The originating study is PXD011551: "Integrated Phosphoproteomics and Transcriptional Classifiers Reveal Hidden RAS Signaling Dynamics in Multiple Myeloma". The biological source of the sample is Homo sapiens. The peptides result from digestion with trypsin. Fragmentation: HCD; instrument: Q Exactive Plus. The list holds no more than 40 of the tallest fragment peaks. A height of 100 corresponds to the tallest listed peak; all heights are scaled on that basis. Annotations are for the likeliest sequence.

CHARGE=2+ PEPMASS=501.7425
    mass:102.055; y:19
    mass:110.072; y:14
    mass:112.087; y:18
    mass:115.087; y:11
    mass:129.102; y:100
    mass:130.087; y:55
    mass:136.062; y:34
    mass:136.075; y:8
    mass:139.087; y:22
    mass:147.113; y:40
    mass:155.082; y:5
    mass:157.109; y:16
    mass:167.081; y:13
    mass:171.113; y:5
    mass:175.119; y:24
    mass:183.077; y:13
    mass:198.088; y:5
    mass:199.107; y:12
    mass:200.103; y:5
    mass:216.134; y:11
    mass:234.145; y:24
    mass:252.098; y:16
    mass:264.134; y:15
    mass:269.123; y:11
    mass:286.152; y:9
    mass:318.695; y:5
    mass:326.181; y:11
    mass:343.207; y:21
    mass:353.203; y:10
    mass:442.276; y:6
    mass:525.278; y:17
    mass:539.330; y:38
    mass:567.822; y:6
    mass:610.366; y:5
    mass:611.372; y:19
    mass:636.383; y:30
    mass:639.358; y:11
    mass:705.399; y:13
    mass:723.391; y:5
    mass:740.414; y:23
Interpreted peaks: 175.12 (y1 +R) | 343.21 (y3 +PA) | 442.28 (y4 +V) | 539.33 (y5 +P) | 636.38 (y6 +P) | 318.70 (y6++) | 200.10 (b2 +AQ) | 157.11 (y1-H2O) | 326.18 (y3-NH3) | 705.40 (y7-H3PO4) | 353.20 (y7-H3PO4++) | 183.08 (b2-NH3) | 269.12 (b3-H3PO4) | 112.09 (imm(R-NH3))
Rank 1: AQS(+79.97)PPVPAR
Estimated confidence: 99%
Calculated monoisotopic mass: 1001.4695 Da
Error: +0.9 ppm
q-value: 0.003
Source protein: Centrosome and spindle pole-associated protein 1 (CSPP1, Q1MSJ5)
Neutral mass: 1001.470 Da
Order not shown by the fragments: A1-Q2, P7-A8